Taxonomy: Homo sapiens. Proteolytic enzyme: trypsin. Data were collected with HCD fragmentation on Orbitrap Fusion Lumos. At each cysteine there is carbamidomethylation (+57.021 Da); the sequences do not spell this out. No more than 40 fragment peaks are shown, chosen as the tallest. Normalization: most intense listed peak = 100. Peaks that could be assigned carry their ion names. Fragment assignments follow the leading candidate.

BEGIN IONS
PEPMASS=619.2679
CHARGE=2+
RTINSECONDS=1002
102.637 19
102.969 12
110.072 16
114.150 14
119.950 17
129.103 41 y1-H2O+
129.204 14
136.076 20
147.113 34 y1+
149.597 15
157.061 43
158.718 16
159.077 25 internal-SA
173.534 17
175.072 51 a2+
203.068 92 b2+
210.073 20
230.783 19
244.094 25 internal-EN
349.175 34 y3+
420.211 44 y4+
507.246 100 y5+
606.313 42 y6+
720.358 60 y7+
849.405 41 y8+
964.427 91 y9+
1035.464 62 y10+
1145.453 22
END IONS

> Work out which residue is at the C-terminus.
K (lysine).

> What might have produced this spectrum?
1) SDADENVSASDK | 99%

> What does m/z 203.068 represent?
Ion: b2+. m/z: 203.068. Corresponds to the first 2 residues (SD), charge 1+.

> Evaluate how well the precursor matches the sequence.
That is an error of +8.6 ppm, since the calculated m/z is 619.2626.